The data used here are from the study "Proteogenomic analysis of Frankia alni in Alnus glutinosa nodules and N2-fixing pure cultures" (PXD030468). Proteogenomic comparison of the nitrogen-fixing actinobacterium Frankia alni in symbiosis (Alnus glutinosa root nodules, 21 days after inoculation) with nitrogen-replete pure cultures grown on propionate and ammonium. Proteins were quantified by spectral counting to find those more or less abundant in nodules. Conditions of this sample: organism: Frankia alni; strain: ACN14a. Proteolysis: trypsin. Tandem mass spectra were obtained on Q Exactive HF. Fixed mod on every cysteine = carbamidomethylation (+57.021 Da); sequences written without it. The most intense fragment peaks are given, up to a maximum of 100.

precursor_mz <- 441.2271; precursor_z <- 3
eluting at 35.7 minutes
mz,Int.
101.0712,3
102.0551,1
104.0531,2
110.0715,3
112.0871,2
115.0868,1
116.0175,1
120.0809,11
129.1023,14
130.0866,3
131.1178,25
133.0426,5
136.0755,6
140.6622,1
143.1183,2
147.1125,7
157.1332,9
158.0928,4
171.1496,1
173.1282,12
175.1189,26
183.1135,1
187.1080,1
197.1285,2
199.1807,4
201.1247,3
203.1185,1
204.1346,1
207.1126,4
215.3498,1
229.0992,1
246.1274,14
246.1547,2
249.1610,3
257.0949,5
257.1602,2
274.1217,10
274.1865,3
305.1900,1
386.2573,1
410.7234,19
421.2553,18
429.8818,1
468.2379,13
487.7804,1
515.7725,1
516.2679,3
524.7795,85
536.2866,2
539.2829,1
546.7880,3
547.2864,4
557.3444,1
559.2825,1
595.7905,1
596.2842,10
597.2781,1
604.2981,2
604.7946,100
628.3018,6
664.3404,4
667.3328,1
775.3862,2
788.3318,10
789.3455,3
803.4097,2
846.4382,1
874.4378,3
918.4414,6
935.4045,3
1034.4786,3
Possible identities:
* LCLDRQDFVR: very high
Modifications: only the fixed ones
Elemental formula: C56H92N18O17S
Calculated mass: 1320.6609 Da
Precursor mass error: -1.0 ppm
Cleavages seen: 9 of 9
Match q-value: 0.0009
Precursor neutral mass: 1320.659 Da
Marked peaks: 101.0712 immonium Q, 112.0871 immonium R-NH3, 120.0809 immonium F, 133.0426 immonium C(cam), 158.0928 y1-NH3, 175.1189 y1, 246.1274 a2, 257.1602 y2-NH3, 274.1217 b2, 274.1865 y2, 410.7234 y6++, 421.2553 y3, 468.2379 y7++, 515.7725 y8-H2O++, 516.2679 y8-NH3++, 524.7795 y8++, 536.2866 y4, 595.7905 y9-H2O++, 596.2842 y9-NH3++, 604.7946 y9++, 664.3404 y5, 803.4097 y6-NH3, 918.4414 y7-NH3